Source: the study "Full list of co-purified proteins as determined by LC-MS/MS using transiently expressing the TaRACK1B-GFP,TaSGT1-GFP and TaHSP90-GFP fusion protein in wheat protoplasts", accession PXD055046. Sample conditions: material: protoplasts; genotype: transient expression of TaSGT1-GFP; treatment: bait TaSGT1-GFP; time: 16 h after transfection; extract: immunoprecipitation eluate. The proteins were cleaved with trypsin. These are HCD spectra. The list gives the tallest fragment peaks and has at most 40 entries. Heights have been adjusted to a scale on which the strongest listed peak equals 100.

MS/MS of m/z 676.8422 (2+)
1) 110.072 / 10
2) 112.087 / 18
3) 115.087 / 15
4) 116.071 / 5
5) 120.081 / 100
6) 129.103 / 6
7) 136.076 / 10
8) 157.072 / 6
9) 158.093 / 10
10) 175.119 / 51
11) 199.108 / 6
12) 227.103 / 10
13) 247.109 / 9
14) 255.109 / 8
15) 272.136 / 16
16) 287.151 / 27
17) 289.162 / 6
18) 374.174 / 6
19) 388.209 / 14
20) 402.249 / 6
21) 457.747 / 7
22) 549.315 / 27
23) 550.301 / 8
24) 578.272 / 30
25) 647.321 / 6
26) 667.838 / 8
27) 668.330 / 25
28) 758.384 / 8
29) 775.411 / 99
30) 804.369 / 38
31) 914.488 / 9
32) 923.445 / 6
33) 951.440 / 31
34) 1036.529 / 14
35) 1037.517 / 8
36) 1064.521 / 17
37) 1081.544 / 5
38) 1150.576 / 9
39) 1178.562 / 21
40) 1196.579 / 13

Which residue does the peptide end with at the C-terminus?
R (arginine).

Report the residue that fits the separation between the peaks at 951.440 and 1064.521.
Subtraction gives 113.081, which matches the residue mass of leucine or isoleucine (L/I) (113.084).

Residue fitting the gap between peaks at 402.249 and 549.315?
It works out to 147.066, which fits phenylalanine (F) (residue mass 147.068).

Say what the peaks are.
175.12 = y1 +R, 289.16 = y2 +N, 402.25 = y3 +L, 549.32 = y4 +F, 775.41 = y6 +PE, 388.21 = y6 2+, 578.27 = b4, 804.37 = b6 +PE, 951.44 = b7 +F, 1064.52 = b8 +L, 1178.56 = b9 +N, 158.09 = y1-NH3, 272.14 = y2-NH3, 758.38 = y6-NH3, 914.49 = y7-NH3, 457.75 = y7-NH3 2+, 247.11 = a2, 923.45 = a7, 1036.53 = a8, 1150.58 = a9, 667.84 = precursor-H2O 2+, 668.33 = precursor-NH3 2+, 199.11 = int(PE-CO), 227.10 = int(PE), 374.17 = int(PEF), 112.09 = imm. R-NH3, 120.08 = imm. F, 136.08 = imm. Y

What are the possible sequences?
[-17.0265]-QYFRPEFLNR
Chance of being right: 0.99
Other possibilities: nothing close